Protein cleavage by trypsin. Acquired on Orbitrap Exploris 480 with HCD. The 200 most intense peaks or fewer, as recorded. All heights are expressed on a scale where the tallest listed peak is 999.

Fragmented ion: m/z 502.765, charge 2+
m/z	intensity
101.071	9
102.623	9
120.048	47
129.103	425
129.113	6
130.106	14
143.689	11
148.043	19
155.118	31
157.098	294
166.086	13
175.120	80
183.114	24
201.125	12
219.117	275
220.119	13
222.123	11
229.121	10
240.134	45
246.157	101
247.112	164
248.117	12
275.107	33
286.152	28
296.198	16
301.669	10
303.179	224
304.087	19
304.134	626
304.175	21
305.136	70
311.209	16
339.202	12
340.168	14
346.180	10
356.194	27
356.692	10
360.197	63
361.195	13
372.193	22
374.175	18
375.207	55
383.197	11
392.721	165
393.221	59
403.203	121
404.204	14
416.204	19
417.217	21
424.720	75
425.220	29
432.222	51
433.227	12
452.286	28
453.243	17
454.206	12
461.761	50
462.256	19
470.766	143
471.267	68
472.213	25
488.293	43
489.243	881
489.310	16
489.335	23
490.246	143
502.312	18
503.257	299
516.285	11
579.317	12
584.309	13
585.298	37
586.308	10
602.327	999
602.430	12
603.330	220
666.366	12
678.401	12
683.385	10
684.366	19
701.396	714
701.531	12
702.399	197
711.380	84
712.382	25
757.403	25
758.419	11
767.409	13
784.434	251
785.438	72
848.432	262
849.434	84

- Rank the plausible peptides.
  GVM[Oxidation]VLGEQR (confidence 99%)

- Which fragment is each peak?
    101.071 immonium Q
  129.103 a2
  129.113 immonium R
  130.106 a2 isotope
  157.098 b2
  175.120 y1
  219.117 internal VM[Oxidation]-28
  220.119 internal VM[Oxidation]-28 isotope
  240.134 b3-64
  247.112 internal VM[Oxidation]
  248.117 internal VM[Oxidation] isotope
  286.152 y2-17
  301.669 y5(2+)
  303.179 y2
  304.134 b3
  305.136 b3 isotope
  339.202 b4-64
  346.180 internal VM[Oxidation]V
  360.197 internal M[Oxidation]VL
  375.207 a4
  392.721 y7-64(2+)
  393.221 y7-64(2+) isotope
  403.203 b4
  404.204 b4 isotope
  416.204 y7-17(2+)
  417.217 internal M[Oxidation]VLG
  424.720 y7(2+)
  425.220 y7(2+) isotope
  432.222 y3
  433.227 y3 isotope
  452.286 b5-64
  470.766 precursor-64(2+)
  471.267 precursor-64(2+) isotope
  472.213 y4-17
  488.293 a5
  489.243 y4
  490.246 y4 isotope
  516.285 b5
  585.298 y5-17
  602.327 y5
  603.330 y5 isotope
  683.385 y6-18
  684.366 y6-17
  701.396 y6
  702.399 y6 isotope
  784.434 y7-64
  785.438 y7-64 isotope
  848.432 y7
  849.434 y7 isotope

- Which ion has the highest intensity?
  The peak at m/z 602.327 is assigned to y5, which represents the last 5 residues (LGEQR), charge 1+.

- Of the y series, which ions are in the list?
  y1, y2, y3, y4, y5, y6 and y7.

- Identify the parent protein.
  Electron transfer flavoprotein subunit alpha (GFC01_11550, A0A6N7ITJ9, Desulfofundulus thermobenzoicus), residues 11 to 19.

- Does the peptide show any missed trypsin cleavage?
  No.